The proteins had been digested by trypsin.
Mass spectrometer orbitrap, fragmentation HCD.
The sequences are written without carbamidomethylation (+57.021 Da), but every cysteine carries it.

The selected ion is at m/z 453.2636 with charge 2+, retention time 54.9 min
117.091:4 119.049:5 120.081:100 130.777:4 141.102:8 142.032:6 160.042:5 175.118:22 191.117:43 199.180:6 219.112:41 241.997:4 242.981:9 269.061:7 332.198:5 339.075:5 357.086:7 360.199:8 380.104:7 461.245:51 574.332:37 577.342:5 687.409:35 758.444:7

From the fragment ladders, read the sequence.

Precursor record: m/z 453.2636 | charge 2+ | neutral mass 904.513 Da.

y ions, from the C-terminus, starting at water plus a proton (19.018):
y1 175.118: +156.100 = R
y ion 360.199: +185.081 = possibly A + N, or G + Q
y ion 461.245: +101.046 = T
y ion 574.332: +113.087 = L/I
y ion 687.409: +113.077 = L/I
y ion 758.444: +71.035 = A
Taking the last y ion from MH+ leaves 147.08 = F

b series, N-terminal end first, starting from the mass of a proton (1.007):
b2 219.112: +218.105 = possibly A + F
b3 332.198: +113.086 = L/I

These singly charged ions give only part of the sequence: FALLT[185.081 Da]R. I and L are not distinguished.

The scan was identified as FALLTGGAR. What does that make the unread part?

185.081 Da is GGA, whose residues add up to 185.080.
The whole peptide comes to 904.513 Da, against 904.513 measured.

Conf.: very strong, 99%
What each peak is:
* 175.118 = y1+ +R
* 360.199 = y4+ +GGA
* 461.245 = y5+ +T
* 574.332 = y6+ +L
* 687.409 = y7+ +L
* 758.444 = y8+ +A
* 219.112 = b2+ +FA
* 332.198 = b3+ +L
* 191.117 = a2+
* 120.081 = immonium F